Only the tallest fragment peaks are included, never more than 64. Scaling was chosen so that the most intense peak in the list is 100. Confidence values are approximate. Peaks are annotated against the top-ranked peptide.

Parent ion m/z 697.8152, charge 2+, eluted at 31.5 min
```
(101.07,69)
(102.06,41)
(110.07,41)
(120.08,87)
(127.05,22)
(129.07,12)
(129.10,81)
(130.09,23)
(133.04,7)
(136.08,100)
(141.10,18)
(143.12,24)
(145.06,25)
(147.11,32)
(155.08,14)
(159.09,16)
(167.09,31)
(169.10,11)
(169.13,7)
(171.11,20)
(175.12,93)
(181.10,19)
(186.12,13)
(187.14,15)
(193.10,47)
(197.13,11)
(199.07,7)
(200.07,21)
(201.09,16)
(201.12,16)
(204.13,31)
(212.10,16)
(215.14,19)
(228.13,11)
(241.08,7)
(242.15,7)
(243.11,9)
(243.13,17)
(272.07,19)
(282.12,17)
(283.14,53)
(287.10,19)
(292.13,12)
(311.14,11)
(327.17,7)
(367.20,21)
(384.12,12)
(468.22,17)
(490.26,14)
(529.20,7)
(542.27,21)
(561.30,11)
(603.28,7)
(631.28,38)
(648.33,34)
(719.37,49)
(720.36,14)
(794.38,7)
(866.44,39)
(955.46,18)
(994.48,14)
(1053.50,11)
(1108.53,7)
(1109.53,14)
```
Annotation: 175.12 y1 | 490.26 y4 | 561.30 y5 | 648.33 y6 | 719.37 y7 | 866.44 y8 | 994.48 y9 | 1108.53 y10 | 287.10 b2 | 529.20 b4 | 603.28 y11-NH3++ | 384.12 b3-NH3 | 145.06 a1 | 101.07 immonium Q | 120.08 immonium F
Rank 1: [Carbamidomethyl]-DNNQFASASLDR
Assignment confidence: favoured, 65%
Competing matches: other (outside chance, 35%)

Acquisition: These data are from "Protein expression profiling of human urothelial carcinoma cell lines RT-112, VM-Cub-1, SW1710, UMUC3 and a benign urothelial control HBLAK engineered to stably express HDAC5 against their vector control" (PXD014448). Biological source: Homo sapiens. Experimental condition: strain: UM-UC-3; material: cultured cells; genotype: empty vector control; health: urothelial carcinoma; medium: DMEM GlutaMAX with 10% fetal calf serum. The peptides result from digestion with trypsin. Instrument and fragmentation method: Q Exactive, HCD.